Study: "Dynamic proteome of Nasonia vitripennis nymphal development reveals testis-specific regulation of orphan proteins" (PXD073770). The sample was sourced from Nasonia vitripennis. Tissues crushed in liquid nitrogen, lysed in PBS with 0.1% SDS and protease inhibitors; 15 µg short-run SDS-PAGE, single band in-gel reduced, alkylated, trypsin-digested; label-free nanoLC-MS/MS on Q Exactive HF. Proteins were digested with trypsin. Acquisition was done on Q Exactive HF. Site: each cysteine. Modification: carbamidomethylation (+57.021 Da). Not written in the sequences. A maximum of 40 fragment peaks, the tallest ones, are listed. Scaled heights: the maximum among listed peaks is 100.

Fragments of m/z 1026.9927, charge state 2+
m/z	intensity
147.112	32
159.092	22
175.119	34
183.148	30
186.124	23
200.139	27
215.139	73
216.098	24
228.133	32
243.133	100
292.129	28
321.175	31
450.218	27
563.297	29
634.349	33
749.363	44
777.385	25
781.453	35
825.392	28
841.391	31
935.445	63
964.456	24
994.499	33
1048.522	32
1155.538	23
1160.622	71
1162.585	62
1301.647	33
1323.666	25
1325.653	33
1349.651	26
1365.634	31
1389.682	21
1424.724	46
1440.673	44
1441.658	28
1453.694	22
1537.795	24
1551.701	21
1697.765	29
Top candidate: EIIEQDYNLWDALESSK
P(correct): 0.99
Modifications: none
Chemical formula: C91H137N21O33
Precursor mass error: +1.0 ppm
Cleavages seen: 13 of 16
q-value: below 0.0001
Protein: tRNA selenocysteine-associated protein 1 (100113884, A0A7M7G596)
Residues: 267-283
Protein's organism: Nasonia vitripennis
Neutral mass: 2051.971 Da
Ions assigned: 147.112 y_1+ +K, 321.175 y_3+ +SS, 450.218 y_4+ +E, 563.297 y_5+ +L, 634.349 y_6+ +A, 749.363 y_7+ +D, 935.445 y_8+ +W, 1048.522 y_9+ +L, 1162.585 y_10+ +N, 1325.653 y_11+ +Y, 1440.673 y_12+ +D, 1697.765 y_14+ +EQ, 243.133 b_2+ +EI, 1551.701 y_13-NH3+, 215.139 a_2+, 200.139 internal-NL-CO, 228.133 internal-NL, 159.092 immonium W